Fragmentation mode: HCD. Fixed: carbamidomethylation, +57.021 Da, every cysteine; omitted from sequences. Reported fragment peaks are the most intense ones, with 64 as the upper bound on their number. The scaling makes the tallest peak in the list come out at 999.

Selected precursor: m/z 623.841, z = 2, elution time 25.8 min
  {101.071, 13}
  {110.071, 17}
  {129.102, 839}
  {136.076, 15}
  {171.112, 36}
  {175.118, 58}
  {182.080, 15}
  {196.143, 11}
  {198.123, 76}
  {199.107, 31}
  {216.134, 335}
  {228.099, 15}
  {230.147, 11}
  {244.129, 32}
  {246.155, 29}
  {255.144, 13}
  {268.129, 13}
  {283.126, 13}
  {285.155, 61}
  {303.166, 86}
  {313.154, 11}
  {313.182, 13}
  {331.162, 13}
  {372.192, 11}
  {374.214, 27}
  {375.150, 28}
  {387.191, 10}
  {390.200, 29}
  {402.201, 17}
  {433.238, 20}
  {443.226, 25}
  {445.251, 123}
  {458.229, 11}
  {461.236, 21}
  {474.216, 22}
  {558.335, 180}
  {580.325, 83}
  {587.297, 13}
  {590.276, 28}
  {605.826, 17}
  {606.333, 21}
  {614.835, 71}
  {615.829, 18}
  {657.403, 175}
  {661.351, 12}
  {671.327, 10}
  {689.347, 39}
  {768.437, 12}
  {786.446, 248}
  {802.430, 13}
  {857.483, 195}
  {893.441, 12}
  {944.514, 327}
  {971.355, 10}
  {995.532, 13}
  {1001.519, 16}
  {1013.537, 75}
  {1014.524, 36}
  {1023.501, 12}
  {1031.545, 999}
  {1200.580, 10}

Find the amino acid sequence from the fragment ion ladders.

The precursor has m/z 623.841 and charge 2+, which gives a neutral mass of 1245.667 Da.

y ladder, read from the C-terminal end, beginning with water plus a proton (19.018):
y1 175.118: +156.100 = R
y2 246.155: +71.037 = A
y3 374.214: +128.059 = Q
y4 445.251: +71.037 = A
y5 558.335: +113.084 = L/I
y6 657.403: +99.068 = V
y7 786.446: +129.043 = E
y8 857.483: +71.037 = A
y9 944.514: +87.031 = S
y10 1031.545: +87.031 = S
Step from the final y ion to the whole peptide (MH+): 215.13 = a mass that would fit K + S

Reading from the N-terminal end, the b series starts at a proton (1.007):
b2 216.134: +215.127 = a mass that would fit K + S
b3 303.166: +87.032 = S
b4 390.200: +87.034 = S
b5 461.236: +71.036 = A
b6 590.276: +129.040 = E
b7 689.347: +99.071 = V
b8 802.430: +113.083 = L/I
b10 1001.519: +199.089 = a mass that would fit A + Q
Beyond the last b ion, up to the whole peptide (MH+, less water): 227.15 = a mass that would fit A + R, or K + V, or L/I + N, or Q + V

Result: [215.127 Da]SSAEVLAQAR, incomplete where a mass is shown. L stands for leucine or isoleucine, which have the same mass.

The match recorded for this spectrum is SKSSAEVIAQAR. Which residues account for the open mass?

Gap 215.127 -> SK (215.127)
Whole peptide: calculated 1245.668 Da, measured 1245.667.

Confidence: 99%
Peaks accounted for: 1031.55 -> y10; 216.13 -> b2; 944.51 -> y9; 786.45 -> y7; 857.48 -> y8; 558.34 -> y5; 657.40 -> y6; 445.25 -> y4; 303.17 -> b3; 580.33 -> y11^2; 198.12 -> b2-H2O; 1013.54 -> y10-H2O; 614.84 -> p-H2O^2; 285.16 -> b3-H2O; 175.12 -> y1; 689.35 -> b7; 1014.52 -> y10-NH3; 199.11 -> b2-NH3; 390.20 -> b4; 246.16 -> y2; 590.28 -> b6; 375.15 -> SSAE internal; 374.21 -> y3; 443.23 -> b5-H2O; 461.24 -> b5; 433.24 -> a5; 1001.52 -> b10; 101.07 -> imm. Q; 802.43 -> b8; 661.35 -> a7; 768.44 -> y7-H2O